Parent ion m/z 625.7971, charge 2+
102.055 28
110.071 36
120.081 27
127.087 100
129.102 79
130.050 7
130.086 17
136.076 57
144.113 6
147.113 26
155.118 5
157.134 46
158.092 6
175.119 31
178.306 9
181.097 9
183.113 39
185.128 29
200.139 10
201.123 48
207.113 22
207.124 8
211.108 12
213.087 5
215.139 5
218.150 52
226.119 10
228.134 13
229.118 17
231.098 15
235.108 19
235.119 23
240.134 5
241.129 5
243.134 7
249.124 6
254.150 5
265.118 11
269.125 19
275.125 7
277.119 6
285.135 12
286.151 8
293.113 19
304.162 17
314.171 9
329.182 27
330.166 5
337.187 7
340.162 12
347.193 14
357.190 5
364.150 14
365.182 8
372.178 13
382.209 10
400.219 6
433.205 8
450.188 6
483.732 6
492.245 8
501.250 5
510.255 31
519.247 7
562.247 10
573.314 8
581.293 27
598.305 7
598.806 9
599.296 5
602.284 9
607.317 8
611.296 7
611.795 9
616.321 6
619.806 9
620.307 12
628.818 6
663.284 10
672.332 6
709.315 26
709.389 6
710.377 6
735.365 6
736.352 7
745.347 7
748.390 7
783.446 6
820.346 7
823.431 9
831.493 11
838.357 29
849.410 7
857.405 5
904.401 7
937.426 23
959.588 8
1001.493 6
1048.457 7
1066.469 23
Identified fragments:
m/z 102.055: immonium E
m/z 120.081: immonium F
m/z 157.134: a2
m/z 158.092: y1-NH3
m/z 175.119: y1
m/z 185.128: b2
m/z 286.151: y2-H2O
m/z 304.162: y2
m/z 314.171: b3
m/z 433.205: y3
m/z 562.247: y4
m/z 709.315: y5
m/z 820.346: y6-H2O
m/z 838.357: y6
m/z 937.426: y7
m/z 1048.457: y8-H2O
m/z 1066.469: y8
Ranking:
#1 ALEVEFEEER (confidence 99%)
Formula: C54H83N13O21
Calculated mass: 1249.5826 Da
Precursor error: -2.4 ppm
Bonds covered: 8 of 9
Protein's organism: Scylla paramamosain
Measured neutral mass: 1249.580 Da

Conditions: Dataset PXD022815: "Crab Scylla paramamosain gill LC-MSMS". Sampled organism(s): Scylla paramamosain. Proteolysis: trypsin. The instrument was Orbitrap Fusion Lumos, and the fragmentation method was HCD.